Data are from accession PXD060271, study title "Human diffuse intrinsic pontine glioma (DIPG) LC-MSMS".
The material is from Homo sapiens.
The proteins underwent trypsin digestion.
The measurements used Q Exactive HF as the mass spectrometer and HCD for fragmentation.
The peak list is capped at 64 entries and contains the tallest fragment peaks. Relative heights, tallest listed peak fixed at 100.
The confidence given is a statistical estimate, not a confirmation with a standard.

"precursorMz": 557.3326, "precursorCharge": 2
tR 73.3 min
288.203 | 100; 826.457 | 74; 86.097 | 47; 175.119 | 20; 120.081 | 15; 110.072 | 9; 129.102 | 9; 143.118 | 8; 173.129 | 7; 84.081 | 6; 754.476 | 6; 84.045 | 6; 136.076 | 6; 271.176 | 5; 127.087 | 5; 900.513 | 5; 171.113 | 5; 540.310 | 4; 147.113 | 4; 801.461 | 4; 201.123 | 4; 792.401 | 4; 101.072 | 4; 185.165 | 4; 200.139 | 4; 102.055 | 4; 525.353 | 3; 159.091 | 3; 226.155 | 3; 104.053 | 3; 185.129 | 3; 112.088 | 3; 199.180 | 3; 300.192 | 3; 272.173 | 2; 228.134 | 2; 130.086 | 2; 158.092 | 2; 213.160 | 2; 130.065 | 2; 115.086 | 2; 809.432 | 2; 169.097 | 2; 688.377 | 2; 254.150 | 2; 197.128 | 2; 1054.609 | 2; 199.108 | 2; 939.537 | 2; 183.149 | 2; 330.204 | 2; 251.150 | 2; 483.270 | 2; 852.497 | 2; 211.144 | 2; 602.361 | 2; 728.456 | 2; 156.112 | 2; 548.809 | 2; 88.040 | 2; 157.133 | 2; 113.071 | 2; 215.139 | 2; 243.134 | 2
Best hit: (cam)-RVLVWDLR 60%
Measured neutral mass: 1112.651 Da
Annotation: y2 (288.20), b6 (826.46), imm. L/I (86.10), y1 (175.12), y2-NH3 (271.18), y6 (801.46), int(VL-CO) (185.17), b4 (525.35), imm. W (159.09), imm. R-NH3 (112.09), y1-NH3 (158.09), int(VL) (213.16), b6-NH3 (809.43), y5 (688.38), b7 (939.54), imm. D (88.04)